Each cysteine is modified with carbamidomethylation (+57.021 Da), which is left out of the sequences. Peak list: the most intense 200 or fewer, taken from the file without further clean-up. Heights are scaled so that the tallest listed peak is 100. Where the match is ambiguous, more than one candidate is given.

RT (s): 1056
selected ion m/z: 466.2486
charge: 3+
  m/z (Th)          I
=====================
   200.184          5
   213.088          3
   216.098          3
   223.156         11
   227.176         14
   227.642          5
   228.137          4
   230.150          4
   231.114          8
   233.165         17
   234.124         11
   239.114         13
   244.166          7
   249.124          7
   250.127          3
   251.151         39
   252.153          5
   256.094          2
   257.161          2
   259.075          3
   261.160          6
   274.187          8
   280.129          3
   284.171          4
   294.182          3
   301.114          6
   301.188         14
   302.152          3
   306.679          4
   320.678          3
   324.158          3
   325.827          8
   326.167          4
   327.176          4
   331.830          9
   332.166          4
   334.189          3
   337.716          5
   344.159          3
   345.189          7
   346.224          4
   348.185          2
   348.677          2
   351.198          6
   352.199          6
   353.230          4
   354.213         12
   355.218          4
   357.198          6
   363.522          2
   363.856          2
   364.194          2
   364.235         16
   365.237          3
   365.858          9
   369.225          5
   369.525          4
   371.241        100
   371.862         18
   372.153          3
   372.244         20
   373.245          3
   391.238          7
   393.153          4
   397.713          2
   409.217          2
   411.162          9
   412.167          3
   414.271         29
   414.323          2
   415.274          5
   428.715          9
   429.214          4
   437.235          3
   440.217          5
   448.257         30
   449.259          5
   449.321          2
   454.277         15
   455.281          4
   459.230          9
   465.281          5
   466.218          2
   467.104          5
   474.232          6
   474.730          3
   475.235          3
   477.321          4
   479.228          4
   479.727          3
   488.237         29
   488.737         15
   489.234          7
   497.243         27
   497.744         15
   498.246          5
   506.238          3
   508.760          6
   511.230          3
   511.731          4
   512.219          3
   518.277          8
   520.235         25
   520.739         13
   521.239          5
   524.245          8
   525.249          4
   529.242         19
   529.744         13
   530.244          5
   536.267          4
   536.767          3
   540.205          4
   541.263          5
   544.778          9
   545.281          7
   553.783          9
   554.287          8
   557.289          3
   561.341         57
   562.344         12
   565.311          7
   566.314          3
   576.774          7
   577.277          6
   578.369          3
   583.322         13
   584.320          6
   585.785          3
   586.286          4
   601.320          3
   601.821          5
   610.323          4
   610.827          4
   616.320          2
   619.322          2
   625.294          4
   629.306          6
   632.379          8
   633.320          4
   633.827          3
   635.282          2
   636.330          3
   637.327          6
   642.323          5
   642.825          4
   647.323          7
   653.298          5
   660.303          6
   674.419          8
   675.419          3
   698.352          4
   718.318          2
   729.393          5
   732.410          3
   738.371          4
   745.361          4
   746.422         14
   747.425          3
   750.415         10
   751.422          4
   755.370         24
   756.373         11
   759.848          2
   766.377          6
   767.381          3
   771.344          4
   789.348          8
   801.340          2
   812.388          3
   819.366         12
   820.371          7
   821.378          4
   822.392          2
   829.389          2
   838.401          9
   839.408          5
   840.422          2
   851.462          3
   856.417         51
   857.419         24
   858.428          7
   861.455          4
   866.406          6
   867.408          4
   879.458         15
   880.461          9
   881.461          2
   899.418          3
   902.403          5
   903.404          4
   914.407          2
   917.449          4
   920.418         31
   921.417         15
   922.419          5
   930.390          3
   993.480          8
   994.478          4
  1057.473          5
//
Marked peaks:
274.19: y2+ +VR
371.24: y3+ +P
518.28: y4+ +M[+15.9949]
647.32: y5+ +E
324.16: y5++
819.37: y7+ +GD
920.42: y8+ +T
1057.47: y9+ +H
529.24: y9++
585.79: y10++ +L
642.32: y11++ +L
227.18: b2+ +IL
477.32: b4+ +LH
578.37: b5+ +T
750.42: b7+ +GD
879.46: b8+ +E
257.16: y2-NH3+
353.23: y3-H2O+
354.21: y3-NH3+
454.28: y4-CH4SO+
583.32: y5-CH4SO+
629.31: y5-H2O+
698.35: y6-CH4SO+
755.37: y7-CH4SO+
856.42: y8-CH4SO+
902.40: y8-H2O+
993.48: y9-CH4SO+
497.24: y9-CH4SO++
520.24: y9-H2O++
553.78: y10-CH4SO++
576.77: y10-H2O++
610.32: y11-CH4SO++
633.32: y11-H2O++
732.41: b7-H2O+
861.46: b8-H2O+
449.32: a4+
851.46: a8+
334.19: int LHT-H2O
352.20: int LHT
364.24: int LLH
409.22: int LHTG
411.16: int HTGD
465.28: int LLHT
355.22: y3-NH3+ isotope
365.24: int LLH isotope
372.24: y3+ isotope
373.25: y3+ 2nd isotope
412.17: int HTGD isotope
455.28: y4-CH4SO+ isotope
497.74: y9-CH4SO++ isotope
498.25: y9-CH4SO++ 2nd isotope
520.74: y9-H2O++ isotope
521.24: y9-H2O++ 2nd isotope
529.74: y9++ isotope
530.24: y9++ 2nd isotope
554.29: y10-CH4SO++ isotope
577.28: y10-H2O++ isotope
584.32: y5-CH4SO+ isotope
586.29: y10++ isotope
610.83: y11-CH4SO++ isotope
633.83: y11-H2O++ isotope
642.83: y11++ isotope
751.42: b7+ isotope
756.37: y7-CH4SO+ isotope
820.37: y7+ isotope
821.38: y7+ 2nd isotope
857.42: y8-CH4SO+ isotope
858.43: y8-CH4SO+ 2nd isotope
880.46: b8+ isotope
881.46: b8+ 2nd isotope
903.40: y8-H2O+ isotope
921.42: y8+ isotope
922.42: y8+ 2nd isotope
994.48: y9-CH4SO+ isotope
Candidate sequences:
- ILLHTGDEM[+15.9949]PVR (confidence 99%)
Modifications: oxidation on M9
Molecular formula: C60H101N17O19S
Monoisotopic mass: 1395.7180 Da
Error: +4.2 ppm
Share of listed intensity explained: 48%
Bond coverage: 9 of 11
Protein: Basic juvenile hormone-suppressible protein 1 (LOC113509921, A0A6J1WF64)
Taxon: Galleria mellonella
Observed mass: 1395.724 Da

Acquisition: Organism: Galleria mellonella. Experimental condition: material: saliva; time: larva; medium: beeswax. The protein sample was treated with trypsin for digestion. The spectra were recorded on Q Exactive HF.